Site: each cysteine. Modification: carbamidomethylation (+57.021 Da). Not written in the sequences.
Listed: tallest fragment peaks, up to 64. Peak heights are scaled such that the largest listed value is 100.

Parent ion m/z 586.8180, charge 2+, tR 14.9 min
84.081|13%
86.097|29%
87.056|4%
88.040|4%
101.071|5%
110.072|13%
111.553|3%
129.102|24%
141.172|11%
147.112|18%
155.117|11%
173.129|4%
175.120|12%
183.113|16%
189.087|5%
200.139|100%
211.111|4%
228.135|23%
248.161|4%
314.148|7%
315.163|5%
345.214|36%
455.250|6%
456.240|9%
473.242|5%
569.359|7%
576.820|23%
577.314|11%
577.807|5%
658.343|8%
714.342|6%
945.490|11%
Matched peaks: y1 at 147.112, y2 at 248.161, y3 at 345.214, y6 at 658.343, y9 at 945.490, b2 at 228.135, b3 at 315.163, y1-H2O at 129.102, y4-NH3 at 456.240, b2-NH3 at 211.111, a1 at 87.056, a2 at 200.139, p-H2O++ at 577.807, internal ST at 189.087, Imm-K-NH3 at 84.081, Imm-L/I at 86.097, Imm-Q at 101.071
Hits:
1. NISTVNAQPTK (firm)
Formula: C49H85N15O18
Bonds covered: 6 of 10
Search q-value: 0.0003
Source protein: GTP diphosphokinase (relA, A0A0H2ZP47)
Protein positions: 690-700
Taxon: Streptococcus pneumoniae
Residues whose order the peaks leave open: N1-I2, T4-V5, N6-Q8

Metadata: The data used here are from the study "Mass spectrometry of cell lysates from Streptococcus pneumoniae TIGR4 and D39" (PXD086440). Species in the dataset: Streptococcus pneumoniae TIGR4 and Streptococcus pneumoniae D39. Sample details: strain: TIGR4; genotype: wild type; material: cell lysate; extract: size-exclusion fractions 4-5, >10 kDa, SDS-PAGE band. The peptides result from digestion with trypsin. For these measurements the instrument was Q Exactive HF.